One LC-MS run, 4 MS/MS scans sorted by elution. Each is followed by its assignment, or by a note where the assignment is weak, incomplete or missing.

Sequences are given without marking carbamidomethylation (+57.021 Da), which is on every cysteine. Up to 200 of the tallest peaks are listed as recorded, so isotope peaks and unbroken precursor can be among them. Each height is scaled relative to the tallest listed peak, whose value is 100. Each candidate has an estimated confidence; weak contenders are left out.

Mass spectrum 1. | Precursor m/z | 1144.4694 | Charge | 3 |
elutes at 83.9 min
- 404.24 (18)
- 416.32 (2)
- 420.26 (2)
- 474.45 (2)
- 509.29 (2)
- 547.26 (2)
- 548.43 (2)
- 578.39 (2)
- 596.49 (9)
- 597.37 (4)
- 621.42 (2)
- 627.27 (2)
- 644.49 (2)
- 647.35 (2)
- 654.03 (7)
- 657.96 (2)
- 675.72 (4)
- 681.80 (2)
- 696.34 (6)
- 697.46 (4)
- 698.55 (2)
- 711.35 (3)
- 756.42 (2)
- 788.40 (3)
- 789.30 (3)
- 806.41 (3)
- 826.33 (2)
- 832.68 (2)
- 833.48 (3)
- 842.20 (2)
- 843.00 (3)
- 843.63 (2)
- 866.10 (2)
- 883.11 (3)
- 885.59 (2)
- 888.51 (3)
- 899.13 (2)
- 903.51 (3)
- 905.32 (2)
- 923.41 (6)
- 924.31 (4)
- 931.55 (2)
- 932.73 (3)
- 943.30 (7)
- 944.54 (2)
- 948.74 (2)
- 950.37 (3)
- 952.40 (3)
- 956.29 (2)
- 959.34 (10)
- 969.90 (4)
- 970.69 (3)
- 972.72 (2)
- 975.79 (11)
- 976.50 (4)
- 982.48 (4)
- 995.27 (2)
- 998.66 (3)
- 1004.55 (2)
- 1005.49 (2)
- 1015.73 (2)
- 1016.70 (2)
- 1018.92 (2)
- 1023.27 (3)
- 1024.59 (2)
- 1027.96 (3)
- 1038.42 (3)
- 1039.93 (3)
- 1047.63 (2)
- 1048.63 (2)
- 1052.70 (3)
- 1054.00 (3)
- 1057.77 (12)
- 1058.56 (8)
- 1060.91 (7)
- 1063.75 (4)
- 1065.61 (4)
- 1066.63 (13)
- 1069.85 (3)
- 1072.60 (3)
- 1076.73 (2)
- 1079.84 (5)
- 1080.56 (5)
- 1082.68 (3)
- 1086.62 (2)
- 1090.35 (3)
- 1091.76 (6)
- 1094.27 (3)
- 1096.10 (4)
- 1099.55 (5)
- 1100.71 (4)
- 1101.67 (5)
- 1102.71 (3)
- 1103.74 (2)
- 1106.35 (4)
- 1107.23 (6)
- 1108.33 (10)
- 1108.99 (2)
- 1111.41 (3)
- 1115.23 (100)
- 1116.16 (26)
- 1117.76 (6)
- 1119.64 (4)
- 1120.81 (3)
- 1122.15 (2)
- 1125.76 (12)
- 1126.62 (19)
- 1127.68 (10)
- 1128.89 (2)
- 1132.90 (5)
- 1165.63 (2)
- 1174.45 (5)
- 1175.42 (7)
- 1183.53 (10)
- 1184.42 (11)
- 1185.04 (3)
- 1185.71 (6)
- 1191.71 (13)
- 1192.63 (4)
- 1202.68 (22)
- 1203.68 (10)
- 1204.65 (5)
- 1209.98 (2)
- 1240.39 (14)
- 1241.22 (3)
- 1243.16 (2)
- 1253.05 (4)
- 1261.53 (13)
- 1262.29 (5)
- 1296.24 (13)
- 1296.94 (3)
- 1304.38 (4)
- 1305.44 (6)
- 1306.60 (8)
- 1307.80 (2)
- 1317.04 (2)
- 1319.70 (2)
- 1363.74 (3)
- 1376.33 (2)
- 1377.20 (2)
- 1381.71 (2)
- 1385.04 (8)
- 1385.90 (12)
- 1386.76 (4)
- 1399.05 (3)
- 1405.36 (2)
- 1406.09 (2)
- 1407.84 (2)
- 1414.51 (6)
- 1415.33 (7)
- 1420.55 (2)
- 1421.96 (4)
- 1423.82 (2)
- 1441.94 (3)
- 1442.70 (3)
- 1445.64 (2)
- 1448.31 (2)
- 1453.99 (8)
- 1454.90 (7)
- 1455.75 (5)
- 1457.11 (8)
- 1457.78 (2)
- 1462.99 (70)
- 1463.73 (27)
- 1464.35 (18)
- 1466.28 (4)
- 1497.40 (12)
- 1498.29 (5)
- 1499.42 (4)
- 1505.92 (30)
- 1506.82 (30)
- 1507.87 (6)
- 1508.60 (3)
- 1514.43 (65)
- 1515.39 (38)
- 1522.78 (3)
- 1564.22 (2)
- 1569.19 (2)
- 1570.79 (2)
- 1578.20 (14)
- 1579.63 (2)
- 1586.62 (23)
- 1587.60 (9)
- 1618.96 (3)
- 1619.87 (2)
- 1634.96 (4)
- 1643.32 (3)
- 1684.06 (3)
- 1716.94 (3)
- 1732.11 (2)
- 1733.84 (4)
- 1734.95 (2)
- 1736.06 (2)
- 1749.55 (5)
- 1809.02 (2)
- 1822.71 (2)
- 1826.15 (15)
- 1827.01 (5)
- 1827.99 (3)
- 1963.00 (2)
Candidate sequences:
#1 CVCSPGYQLHPSQ[Deamidated]AYCTDDNECLRDPCK - 40%
#2 CVCSPGYQLHPSQAYCTDDNECLRDPCK at M+1 - 35%
#3 CVCSPGYQ[Deamidated]LHPSQAYCTDDNECLRDPCK - 15%
Precursor neutral mass: 3430.386 Da
Fragment matches (first sequence): {"404.24": "y3", "596.49": "y9++", "788.40": "y6", "952.40": "b8", "959.34": "y15++", "975.79": "y24+++", "1065.61": "b9", "1115.23": "y18++", "1184.42": "y19++ or b10-H2O", "1191.71": "y9", "1192.63": "y9 M+1", "1202.68": "b10", "1203.68": "b10 M+1", "1240.39": "y20++", "1306.60": "y10", "1385.90": "y22++", "1457.11": "b24++", "1462.99": "y24++", "1514.43": "b25++", "1522.78": "y12", "1586.62": "b14 or y26++"}

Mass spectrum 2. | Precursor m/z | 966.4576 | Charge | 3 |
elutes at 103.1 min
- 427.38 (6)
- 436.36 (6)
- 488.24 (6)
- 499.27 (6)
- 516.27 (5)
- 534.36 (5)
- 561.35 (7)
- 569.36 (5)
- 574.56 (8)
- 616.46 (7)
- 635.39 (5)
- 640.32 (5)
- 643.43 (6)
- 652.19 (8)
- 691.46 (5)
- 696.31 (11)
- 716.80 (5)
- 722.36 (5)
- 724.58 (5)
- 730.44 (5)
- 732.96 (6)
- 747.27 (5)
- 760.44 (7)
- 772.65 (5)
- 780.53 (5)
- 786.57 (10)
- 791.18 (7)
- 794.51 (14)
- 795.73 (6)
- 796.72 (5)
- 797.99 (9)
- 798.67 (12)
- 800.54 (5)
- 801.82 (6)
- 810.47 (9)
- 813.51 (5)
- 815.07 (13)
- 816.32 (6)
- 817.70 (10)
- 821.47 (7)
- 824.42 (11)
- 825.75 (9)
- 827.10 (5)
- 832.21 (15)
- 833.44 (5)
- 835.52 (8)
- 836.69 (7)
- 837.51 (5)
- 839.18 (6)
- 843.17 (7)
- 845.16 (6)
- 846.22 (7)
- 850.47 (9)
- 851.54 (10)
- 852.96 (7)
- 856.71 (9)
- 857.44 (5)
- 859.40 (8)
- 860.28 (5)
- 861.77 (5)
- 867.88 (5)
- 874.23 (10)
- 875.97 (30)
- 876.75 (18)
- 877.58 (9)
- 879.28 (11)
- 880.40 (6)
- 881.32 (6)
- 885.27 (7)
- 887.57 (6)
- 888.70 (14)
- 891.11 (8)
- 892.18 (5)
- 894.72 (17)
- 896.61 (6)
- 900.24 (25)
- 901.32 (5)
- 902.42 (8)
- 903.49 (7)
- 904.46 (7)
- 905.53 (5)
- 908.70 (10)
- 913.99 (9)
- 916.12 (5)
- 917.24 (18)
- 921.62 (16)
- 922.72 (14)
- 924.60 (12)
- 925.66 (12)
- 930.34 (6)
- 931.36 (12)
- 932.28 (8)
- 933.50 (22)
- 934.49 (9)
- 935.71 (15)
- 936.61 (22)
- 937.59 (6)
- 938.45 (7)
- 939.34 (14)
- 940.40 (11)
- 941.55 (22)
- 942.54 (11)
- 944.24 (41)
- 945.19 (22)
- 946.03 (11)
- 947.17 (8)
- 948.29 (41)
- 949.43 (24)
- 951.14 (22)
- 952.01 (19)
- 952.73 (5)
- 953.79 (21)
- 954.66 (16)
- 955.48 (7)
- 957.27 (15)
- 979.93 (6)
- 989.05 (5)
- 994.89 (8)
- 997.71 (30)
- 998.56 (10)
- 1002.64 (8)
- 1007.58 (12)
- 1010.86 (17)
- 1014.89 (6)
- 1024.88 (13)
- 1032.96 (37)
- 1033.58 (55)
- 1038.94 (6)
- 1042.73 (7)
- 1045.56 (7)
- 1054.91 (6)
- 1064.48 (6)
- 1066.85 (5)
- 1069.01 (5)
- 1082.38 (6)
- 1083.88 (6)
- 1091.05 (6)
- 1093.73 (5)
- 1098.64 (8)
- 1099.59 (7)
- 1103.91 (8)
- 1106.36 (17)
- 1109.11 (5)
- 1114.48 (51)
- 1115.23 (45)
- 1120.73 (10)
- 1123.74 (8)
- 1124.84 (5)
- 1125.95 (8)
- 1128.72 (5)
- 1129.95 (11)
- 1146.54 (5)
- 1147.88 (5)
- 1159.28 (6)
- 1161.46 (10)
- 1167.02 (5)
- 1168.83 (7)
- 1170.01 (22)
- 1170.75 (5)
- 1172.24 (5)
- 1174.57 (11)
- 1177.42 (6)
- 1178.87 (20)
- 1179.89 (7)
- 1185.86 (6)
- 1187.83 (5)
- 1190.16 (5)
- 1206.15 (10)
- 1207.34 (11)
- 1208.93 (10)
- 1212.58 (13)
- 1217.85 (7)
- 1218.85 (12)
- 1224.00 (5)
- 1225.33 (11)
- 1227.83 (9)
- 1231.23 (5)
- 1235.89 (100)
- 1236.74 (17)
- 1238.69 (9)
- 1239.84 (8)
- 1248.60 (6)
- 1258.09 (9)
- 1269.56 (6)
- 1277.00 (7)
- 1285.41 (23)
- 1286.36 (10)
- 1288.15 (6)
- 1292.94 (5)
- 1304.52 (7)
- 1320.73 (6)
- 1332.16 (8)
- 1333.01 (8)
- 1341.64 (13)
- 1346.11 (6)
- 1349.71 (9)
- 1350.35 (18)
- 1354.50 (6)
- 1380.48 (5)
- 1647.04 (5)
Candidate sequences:
#1 VVEVNQYAN[Deamidated]ECAEENHPDLPLIQSK - 35%
#2 VVEVN[Deamidated]QYANECAEENHPDLPLIQSK - 20%
#3 VVEVNQ[Deamidated]YANECAEENHPDLPLIQSK - 15%
#4 VVEVNQYANECAEENHPDLPLIQSK at M+1 - 10%
Precursor neutral mass: 2896.351 Da
Fragment matches (first sequence): {"427.38": "b4", "574.56": "y10++ or b10++", "798.67": "y7", "875.97": "y15++ or b15++", "944.24": "b16++", "1033.58": "y18++", "1115.23": "y19++", "1235.89": "y21++", "1350.35": "y23++"}

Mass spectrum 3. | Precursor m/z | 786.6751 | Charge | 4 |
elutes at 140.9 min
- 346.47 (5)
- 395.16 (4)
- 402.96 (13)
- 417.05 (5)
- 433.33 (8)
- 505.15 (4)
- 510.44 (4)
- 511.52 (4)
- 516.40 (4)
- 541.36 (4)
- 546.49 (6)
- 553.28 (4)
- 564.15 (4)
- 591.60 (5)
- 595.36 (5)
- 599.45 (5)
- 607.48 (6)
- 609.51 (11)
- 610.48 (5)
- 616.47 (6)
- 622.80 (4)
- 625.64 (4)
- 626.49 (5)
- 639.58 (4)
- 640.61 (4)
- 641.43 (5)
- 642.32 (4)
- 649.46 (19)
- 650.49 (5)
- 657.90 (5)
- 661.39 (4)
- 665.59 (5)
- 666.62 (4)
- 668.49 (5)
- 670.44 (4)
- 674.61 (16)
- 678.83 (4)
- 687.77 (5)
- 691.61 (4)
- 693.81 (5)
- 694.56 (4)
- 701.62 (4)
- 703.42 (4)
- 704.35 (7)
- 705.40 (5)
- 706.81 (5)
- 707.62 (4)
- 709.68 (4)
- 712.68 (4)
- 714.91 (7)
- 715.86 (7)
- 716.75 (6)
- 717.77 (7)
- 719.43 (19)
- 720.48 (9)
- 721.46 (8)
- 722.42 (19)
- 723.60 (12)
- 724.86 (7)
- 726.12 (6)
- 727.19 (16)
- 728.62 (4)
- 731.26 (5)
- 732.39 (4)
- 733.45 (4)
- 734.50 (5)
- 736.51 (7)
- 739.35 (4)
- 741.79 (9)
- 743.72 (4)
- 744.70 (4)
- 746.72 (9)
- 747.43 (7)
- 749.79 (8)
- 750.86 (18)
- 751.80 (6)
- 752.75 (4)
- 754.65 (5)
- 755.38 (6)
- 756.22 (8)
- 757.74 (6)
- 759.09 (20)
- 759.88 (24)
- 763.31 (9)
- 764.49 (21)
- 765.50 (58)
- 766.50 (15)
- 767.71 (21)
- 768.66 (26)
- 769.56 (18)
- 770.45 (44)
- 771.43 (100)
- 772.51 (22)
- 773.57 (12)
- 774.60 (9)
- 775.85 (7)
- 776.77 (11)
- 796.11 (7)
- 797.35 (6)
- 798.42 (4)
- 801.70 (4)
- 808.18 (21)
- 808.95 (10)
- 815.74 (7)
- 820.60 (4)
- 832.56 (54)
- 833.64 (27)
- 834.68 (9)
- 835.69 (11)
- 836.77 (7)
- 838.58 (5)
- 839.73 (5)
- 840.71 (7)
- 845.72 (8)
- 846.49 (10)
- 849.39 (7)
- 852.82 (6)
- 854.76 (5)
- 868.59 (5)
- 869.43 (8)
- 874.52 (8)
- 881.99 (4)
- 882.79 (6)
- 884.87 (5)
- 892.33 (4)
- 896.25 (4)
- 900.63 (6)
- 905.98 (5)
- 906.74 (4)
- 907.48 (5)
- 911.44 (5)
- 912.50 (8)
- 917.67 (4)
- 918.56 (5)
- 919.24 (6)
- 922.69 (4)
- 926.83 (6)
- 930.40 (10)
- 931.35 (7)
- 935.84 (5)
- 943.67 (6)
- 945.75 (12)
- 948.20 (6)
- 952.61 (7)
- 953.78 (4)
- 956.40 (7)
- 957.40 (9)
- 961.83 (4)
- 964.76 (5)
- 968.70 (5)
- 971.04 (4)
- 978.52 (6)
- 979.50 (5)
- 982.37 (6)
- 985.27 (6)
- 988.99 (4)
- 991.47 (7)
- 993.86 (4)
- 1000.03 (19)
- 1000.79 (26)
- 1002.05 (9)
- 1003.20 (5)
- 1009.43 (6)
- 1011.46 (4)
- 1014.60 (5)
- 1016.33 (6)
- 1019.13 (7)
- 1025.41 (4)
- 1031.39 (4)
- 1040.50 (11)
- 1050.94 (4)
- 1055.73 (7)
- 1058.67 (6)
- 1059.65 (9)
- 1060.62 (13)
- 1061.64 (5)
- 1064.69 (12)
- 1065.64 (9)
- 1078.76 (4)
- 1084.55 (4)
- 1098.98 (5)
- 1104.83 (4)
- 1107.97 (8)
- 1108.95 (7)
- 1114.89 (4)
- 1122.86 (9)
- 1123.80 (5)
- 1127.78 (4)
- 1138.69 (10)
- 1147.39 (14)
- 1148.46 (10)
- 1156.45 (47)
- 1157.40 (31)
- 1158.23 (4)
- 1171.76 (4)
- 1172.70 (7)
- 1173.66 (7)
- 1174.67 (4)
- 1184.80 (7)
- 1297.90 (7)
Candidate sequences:
#1 AGLLHNILPSQSTDLHHSVGTELLSLVYK at M+1 - 55%
#2 AGLLHNILPSQ[Deamidated]STDLHHSVGTELLSLVYK - 25%
Precursor neutral mass: 3142.671 Da (M+1 peak)
Fragment matches (first sequence): {"609.51": "y5", "610.48": "y5 M+1", "674.61": "b19+++", "719.43": "b7", "720.48": "b7 M+1", "722.42": "y6", "770.45": "b22+++", "771.43": "y21+++", "832.56": "b8", "833.64": "b8 M+1", "835.69": "y7", "836.77": "y7 M+1", "930.40": "y25+++", "1002.05": "b19-H2O++", "1122.86": "y10", "1123.80": "y10 M+1", "1156.45": "y21++"}

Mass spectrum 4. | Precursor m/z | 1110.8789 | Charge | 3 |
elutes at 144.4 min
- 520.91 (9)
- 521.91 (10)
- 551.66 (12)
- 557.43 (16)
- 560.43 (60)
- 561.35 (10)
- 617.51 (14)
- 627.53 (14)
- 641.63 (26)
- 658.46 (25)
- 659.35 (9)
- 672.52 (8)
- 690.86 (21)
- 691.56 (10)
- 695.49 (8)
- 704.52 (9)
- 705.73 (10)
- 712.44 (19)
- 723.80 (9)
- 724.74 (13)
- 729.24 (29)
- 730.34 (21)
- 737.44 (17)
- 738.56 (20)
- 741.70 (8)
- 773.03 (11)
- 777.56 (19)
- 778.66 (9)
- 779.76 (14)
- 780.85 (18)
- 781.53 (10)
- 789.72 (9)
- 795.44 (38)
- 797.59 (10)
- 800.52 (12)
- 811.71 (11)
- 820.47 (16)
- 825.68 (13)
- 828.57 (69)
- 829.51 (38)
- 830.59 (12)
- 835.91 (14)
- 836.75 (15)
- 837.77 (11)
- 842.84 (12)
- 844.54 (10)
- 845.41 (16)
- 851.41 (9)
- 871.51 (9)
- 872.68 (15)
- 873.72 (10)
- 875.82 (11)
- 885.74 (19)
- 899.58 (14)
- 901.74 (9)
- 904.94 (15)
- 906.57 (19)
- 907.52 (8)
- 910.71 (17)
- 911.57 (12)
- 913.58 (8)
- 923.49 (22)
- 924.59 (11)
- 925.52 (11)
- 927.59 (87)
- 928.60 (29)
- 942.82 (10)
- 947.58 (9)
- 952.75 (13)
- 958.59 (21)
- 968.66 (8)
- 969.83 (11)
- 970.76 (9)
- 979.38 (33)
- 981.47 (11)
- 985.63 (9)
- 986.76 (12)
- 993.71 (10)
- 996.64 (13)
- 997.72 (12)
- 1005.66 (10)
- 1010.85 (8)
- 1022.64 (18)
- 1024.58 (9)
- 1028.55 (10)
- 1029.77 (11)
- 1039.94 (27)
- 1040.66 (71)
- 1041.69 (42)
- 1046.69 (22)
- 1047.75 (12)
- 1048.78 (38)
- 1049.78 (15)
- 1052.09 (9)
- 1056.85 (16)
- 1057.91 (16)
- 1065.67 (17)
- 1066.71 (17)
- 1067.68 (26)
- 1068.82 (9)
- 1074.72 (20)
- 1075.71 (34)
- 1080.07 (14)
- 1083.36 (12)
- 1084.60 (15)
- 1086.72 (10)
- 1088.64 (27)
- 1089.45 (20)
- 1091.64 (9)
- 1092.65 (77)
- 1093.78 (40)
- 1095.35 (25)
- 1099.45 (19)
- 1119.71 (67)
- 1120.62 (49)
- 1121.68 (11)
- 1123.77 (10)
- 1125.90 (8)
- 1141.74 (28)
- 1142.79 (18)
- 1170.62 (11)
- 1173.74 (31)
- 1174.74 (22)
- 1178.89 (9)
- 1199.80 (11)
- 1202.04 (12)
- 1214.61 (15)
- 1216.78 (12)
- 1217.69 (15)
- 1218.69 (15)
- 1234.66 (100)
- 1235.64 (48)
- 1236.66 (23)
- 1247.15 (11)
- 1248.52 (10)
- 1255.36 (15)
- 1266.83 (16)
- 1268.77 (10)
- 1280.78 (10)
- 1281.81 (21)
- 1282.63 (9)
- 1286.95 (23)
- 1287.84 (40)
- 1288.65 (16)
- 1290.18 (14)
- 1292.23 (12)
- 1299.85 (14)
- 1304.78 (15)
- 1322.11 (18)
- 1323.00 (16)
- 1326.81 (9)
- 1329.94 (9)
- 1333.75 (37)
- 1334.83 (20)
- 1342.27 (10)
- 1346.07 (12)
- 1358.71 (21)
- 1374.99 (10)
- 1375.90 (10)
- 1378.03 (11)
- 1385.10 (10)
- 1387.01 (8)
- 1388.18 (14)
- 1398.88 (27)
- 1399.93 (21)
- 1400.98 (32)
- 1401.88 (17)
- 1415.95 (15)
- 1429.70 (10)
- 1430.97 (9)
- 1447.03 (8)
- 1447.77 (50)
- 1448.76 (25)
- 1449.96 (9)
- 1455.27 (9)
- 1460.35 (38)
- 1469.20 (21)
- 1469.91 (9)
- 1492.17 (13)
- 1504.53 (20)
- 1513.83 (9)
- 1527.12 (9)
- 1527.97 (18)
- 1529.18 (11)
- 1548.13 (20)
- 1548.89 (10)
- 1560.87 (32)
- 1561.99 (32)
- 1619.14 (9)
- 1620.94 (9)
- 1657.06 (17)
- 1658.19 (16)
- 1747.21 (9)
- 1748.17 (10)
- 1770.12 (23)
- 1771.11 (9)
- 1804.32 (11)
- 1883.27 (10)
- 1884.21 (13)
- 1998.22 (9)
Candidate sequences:
#1 REEEANVVLTGTVEEILNVDPVQHTYSCK at M+1 - 60%
#2 REEEANVVLTGTVEEILN[Deamidated]VDPVQHTYSCK - 5%
A deamidated peptide is hard to tell from a heavier isotope of the unmodified one.
Precursor neutral mass: 3329.615 Da (M+1 peak)
Fragment matches (first sequence): {"557.43": "y4", "560.43": "y9++", "658.46": "y5", "659.35": "y5 M+1", "712.44": "b6-NH3", "795.44": "y6", "828.57": "b7", "829.51": "b7 M+1", "885.74": "b16++", "923.49": "y7", "924.59": "y7 M+1", "927.59": "b8", "928.60": "b8 M+1", "1022.64": "y8 or b9-H2O", "1040.66": "b9", "1041.69": "b9 M+1", "1048.78": "b19++", "1066.71": "y18++", "1095.35": "y19++", "1119.71": "y9", "1120.62": "y9 M+1", "1141.74": "b10", "1142.79": "b10 M+1", "1234.66": "y10", "1235.64": "y10 M+1", "1299.85": "b12", "1333.75": "y11", "1334.83": "y11 M+1", "1398.88": "b13", "1399.93": "b13 M+1", "1447.77": "y12", "1448.76": "y12 M+1", "1560.87": "y13", "1561.99": "y13 M+1"}

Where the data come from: The sample material stems from Homo sapiens. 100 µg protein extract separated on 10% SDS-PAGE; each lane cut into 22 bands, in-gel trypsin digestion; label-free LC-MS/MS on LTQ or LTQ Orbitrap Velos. Conditions of this sample: material: carotid atherosclerotic plaque tissue; clinical group: carotid atherosclerosis; method: SDS-PAGE in-gel tryptic digest, label-free LC-MS/MS; fraction: gel band 1. Proteolytic enzyme: trypsin. Fragmentation | CID. Fragment tolerance: 0.5 m/z.